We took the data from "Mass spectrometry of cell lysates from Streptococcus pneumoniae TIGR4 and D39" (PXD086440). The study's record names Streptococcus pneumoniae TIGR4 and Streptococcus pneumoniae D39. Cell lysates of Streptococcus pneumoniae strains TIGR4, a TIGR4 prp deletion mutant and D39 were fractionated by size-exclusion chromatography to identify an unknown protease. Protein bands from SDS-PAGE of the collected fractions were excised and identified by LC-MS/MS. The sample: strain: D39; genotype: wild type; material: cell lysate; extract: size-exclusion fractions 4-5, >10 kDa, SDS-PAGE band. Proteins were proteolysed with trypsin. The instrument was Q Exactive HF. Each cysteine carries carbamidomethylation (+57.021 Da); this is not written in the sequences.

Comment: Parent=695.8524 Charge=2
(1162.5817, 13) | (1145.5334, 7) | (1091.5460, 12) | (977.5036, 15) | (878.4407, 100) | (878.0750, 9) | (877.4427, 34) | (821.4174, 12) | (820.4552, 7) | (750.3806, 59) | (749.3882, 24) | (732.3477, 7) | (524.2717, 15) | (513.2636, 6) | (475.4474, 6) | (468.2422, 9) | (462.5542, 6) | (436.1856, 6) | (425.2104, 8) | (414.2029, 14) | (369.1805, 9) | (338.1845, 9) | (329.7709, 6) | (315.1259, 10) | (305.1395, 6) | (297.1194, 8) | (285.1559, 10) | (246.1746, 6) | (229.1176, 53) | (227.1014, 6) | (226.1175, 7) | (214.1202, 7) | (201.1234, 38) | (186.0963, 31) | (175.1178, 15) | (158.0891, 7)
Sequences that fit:
#1 VEANVGAPQ[+0.9840]VSYR | 95%
Formula: C60H95N17O21
Calculated mass: 1389.6888 Da
Precursor mass error: +1.0 ppm
Cleavages seen: 9 of 12
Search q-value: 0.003
Protein's organism: Streptococcus pneumoniae
Order taken from the database: V1-E2, P8-V10
Assignments:
(1162.5817, 13) (y11+) | (1145.5334, 7) (unassigned) | (1091.5460, 12) (y10+) | (977.5036, 15) (y9+) | (878.4407, 100) (y8+) | (878.0750, 9) (unassigned) | (877.4427, 34) (unassigned) | (821.4174, 12) (y7+) | (820.4552, 7) (unassigned) | (750.3806, 59) (y6+) | (749.3882, 24) (unassigned) | (732.3477, 7) (unassigned) | (524.2717, 15) (unassigned) | (513.2636, 6) (b5+) | (475.4474, 6) (unassigned) | (468.2422, 9) (unassigned) | (462.5542, 6) (unassigned) | (436.1856, 6) (unassigned) | (425.2104, 8) (y3+) | (414.2029, 14) (b4+) | (369.1805, 9) (unassigned) | (338.1845, 9) (y2+) | (329.7709, 6) (unassigned) | (315.1259, 10) (unassigned) | (305.1395, 6) (unassigned) | (297.1194, 8) (unassigned) | (285.1559, 10) (int. ANV) | (246.1746, 6) (unassigned) | (229.1176, 53) (b2+) | (227.1014, 6) (int. PQ[+0.9840]) | (226.1175, 7) (int. GAP) | (214.1202, 7) (int. NV) | (201.1234, 38) (a2+) | (186.0963, 31) (unassigned) | (175.1178, 15) (y1+) | (158.0891, 7) (unassigned)